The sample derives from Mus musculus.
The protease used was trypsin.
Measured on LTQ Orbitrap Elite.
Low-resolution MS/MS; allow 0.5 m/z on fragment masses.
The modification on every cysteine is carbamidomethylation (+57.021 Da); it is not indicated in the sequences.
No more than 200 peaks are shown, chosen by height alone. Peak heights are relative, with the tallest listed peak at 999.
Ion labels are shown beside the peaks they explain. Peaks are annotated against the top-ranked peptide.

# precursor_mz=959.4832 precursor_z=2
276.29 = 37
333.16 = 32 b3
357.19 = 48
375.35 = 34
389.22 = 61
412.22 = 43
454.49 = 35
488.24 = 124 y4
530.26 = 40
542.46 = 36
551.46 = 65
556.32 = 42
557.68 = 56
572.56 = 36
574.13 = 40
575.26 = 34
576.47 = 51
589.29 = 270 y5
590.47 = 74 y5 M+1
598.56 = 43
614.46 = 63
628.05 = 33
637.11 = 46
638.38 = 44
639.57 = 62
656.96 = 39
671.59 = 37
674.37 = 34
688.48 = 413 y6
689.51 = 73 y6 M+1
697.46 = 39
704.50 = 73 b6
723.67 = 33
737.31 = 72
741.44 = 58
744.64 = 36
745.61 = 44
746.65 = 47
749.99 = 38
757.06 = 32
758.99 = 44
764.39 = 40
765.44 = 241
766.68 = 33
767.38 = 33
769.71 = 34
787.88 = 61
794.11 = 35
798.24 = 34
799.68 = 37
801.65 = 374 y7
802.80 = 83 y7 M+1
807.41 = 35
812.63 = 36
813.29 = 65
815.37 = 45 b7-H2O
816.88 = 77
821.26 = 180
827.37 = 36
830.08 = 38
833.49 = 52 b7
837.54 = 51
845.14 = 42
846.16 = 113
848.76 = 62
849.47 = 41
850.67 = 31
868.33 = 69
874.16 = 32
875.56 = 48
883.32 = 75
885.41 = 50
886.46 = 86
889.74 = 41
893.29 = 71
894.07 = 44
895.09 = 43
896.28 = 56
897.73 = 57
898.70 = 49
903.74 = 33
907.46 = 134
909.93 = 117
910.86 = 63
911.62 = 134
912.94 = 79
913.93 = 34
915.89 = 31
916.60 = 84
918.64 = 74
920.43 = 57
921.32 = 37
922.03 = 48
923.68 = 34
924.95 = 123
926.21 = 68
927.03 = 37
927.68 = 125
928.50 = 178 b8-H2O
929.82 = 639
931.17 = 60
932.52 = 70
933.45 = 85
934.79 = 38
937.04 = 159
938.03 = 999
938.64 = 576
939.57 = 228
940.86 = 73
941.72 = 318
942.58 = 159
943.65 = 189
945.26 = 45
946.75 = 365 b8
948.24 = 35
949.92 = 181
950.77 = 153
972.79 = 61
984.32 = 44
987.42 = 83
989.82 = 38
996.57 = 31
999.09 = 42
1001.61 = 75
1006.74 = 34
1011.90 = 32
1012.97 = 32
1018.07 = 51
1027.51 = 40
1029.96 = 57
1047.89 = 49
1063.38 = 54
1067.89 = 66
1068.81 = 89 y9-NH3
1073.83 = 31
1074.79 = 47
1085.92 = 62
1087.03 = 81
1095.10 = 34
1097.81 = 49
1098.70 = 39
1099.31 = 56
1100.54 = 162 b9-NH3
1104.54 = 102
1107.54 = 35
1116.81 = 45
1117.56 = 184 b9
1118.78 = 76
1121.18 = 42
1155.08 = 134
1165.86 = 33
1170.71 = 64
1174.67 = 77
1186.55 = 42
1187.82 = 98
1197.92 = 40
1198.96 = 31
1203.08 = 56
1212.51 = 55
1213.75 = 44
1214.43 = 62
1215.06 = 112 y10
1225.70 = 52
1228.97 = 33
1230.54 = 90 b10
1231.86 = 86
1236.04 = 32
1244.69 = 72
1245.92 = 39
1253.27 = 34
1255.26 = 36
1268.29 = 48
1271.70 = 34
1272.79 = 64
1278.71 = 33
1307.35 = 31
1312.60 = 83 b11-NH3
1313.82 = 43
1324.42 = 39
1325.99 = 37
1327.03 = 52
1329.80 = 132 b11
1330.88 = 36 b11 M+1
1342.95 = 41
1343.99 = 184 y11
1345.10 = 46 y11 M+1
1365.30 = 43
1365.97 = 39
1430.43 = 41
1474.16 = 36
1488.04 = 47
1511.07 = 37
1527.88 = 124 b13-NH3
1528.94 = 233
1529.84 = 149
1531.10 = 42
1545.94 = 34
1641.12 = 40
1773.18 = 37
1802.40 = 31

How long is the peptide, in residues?
Peptide length = 16 residues.

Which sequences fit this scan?
CGDLEEELK(+43.01)IVTNNLK
Posterior probability: 0.90
Close rivals: -